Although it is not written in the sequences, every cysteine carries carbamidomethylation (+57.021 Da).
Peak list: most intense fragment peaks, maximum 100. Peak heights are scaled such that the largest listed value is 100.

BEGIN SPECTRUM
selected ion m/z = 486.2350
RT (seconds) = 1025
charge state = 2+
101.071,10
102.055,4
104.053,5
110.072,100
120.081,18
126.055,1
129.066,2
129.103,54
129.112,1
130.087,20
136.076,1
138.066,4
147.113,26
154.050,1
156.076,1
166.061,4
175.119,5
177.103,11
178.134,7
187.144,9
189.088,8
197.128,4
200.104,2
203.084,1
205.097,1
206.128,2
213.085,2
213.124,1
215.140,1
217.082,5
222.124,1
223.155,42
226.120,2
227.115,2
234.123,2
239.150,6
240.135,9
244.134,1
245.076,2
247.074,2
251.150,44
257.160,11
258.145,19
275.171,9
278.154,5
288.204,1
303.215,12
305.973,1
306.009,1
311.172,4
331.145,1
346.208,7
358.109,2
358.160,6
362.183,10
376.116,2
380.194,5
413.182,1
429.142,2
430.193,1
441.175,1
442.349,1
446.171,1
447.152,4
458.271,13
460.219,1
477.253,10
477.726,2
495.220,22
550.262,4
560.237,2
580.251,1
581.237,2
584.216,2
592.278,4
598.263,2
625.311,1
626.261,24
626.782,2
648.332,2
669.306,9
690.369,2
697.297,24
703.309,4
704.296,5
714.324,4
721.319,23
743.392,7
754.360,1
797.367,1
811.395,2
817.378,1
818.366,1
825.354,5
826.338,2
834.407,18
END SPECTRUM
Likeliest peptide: HLEDMAQK (prob. 0.99)
Monoisotopic mass: 970.4542 Da
Backbone bonds with an ion: 7 of 7
Protein: Thiamine biosynthesis protein ThiH (thiH, Q186R5)
Location: 52-59
Order taken from the database: none
Fragment assignments:
m/z 147.113: y1
m/z 275.171: y2
m/z 346.208: y3
m/z 477.253: y4
m/z 592.278: y5
m/z 721.319: y6
m/z 834.407: y7
m/z 251.150: b2
m/z 380.194: b3
m/z 495.220: b4
m/z 626.261: b5
m/z 697.297: b6
m/z 825.354: b7
m/z 413.182: b7^2
m/z 129.103: y1-18
m/z 130.087: y1-17
m/z 257.160: y2-18
m/z 258.145: y2-17
m/z 460.219: y4-17
m/z 703.309: y6-18
m/z 704.296: y6-17
m/z 817.378: y7-17
m/z 362.183: b3-18
m/z 223.155: a2
m/z 598.263: a5
m/z 669.306: a6
m/z 797.367: a7
m/z 477.726: p-17^2
m/z 200.104: int. AQ
m/z 203.084: int. MA
m/z 217.082: int. ED-28
m/z 245.076: int. ED
m/z 247.074: int. DM
m/z 331.145: int. MAQ
m/z 358.109: int. EDM-18
m/z 358.160: int. LED
m/z 376.116: int. EDM
m/z 446.171: int. DMAQ
m/z 447.152: int. EDMA
m/z 101.071: imm. Q
m/z 102.055: imm. E
m/z 104.053: imm. M
m/z 110.072: imm. H

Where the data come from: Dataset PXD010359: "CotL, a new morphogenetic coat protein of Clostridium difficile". The sample was prepared from Clostridioides difficile 630. Sample details: strain: 630; material: spores; extract: total spore proteins, urea 8 M. Digested with trypsin. Measured on Q Exactive HF (HCD).